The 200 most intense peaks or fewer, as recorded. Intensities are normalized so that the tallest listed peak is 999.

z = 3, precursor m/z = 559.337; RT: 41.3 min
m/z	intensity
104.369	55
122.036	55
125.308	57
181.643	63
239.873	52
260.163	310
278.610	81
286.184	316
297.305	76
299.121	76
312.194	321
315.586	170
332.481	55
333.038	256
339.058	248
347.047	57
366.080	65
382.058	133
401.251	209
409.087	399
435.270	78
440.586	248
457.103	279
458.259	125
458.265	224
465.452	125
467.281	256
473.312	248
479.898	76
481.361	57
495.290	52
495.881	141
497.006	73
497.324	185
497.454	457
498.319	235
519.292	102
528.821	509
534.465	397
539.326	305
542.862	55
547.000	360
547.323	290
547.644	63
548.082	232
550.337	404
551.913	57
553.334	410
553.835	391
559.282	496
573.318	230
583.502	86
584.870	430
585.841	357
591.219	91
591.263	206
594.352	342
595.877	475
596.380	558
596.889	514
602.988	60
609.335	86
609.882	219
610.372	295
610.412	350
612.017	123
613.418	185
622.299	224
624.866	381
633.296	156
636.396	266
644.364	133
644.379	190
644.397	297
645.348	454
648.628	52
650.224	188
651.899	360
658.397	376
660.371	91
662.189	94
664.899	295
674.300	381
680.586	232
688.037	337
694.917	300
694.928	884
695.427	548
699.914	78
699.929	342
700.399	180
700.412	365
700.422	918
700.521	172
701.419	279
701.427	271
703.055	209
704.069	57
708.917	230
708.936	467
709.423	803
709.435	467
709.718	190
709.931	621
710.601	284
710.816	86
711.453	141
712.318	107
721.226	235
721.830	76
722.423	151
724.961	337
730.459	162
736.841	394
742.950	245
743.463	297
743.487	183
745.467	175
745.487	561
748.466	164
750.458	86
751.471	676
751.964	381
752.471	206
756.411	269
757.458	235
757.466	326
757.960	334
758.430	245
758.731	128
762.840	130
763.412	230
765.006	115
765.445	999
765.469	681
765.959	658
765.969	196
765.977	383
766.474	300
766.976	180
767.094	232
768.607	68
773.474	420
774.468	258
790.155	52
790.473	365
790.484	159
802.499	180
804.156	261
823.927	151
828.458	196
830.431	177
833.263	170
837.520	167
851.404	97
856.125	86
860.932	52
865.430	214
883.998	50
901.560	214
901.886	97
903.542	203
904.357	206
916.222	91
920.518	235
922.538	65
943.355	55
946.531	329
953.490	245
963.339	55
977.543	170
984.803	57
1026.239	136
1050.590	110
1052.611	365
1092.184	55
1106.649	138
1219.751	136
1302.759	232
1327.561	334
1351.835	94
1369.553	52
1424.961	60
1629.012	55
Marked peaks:
260.163,y2 +LQ
458.265,y4 +PT
903.542,y8
497.324,b4
610.412,b5 +L
773.474,b6 +Y
901.560,b7 +K
553.334,b9++ +GF
609.882,b10++ +L
658.397,b11++ +P
708.917,b12++ +T
765.469,b13++ +L
700.399,y6-H2O
758.430,y7-NH3
699.929,b12-H2O++
700.412,b12-NH3++
553.835,b9++ isotope
765.969,b13++ isotope
765.977,b13++ isotope
766.474,b13++ 2nd isotope
766.976,b13++ 3rd isotope
Candidates, best first:
  RVQLLYKGFLPTLQ (probable)
PTMs: none | Molecular formula: C80H130N20O19 | Theoretical neutral mass: 1674.9821 Da | Matched intensity: 15% | Cleavages seen: 9 of 13 | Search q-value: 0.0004 | Taxon: Mus musculus | Stretches of unproven order: R1-L4, G8-F9

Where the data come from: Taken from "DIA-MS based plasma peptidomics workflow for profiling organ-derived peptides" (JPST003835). The biological source of the sample is Mus musculus. Recorded for this sample: material: liver; extract: endogenous peptide extract. The workflow contained no protease digestion step. Tandem mass spectra were obtained on timsTOF HT.